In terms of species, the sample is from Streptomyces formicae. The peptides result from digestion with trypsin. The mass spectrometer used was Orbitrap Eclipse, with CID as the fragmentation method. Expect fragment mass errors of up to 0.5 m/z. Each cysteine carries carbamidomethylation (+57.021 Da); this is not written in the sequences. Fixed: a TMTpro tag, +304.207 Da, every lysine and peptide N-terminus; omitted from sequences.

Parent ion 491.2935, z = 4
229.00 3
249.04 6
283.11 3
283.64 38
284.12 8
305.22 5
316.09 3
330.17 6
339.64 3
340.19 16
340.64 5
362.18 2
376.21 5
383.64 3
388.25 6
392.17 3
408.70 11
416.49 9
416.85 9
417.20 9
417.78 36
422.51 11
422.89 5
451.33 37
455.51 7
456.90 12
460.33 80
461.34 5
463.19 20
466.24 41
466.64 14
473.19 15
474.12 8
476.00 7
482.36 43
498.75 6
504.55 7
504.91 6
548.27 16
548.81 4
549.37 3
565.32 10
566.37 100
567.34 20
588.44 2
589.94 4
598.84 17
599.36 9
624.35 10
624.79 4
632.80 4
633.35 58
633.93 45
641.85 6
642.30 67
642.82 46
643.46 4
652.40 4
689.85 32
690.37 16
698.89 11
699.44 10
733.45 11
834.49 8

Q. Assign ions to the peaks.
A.
m/z 283.64: y2++
m/z 340.19: y3++
m/z 376.21: b1+
m/z 451.33: y1+
m/z 463.19: b6++
m/z 498.75: b7++
m/z 548.27: b8++ or y2-H2O+
m/z 566.37: y2+
m/z 567.34: y2+ isotope
m/z 598.84: b9++
m/z 633.35: b10-H2O++
m/z 642.30: b10++
m/z 698.89: b11++

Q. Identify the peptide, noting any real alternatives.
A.
  AEGLHLAVTSIDK [0.99]

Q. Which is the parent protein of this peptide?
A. 2,3,4,5-tetrahydropyridine-2,6-dicarboxylate N-succinyltransferase (dapD, A0A291Q5Z2), residues 146 to 158.

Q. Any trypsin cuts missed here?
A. No missed sites.

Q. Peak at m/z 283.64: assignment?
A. The signal at m/z 283.64 corresponds to y2++, namely the last 2 residues (DK), charge 2+.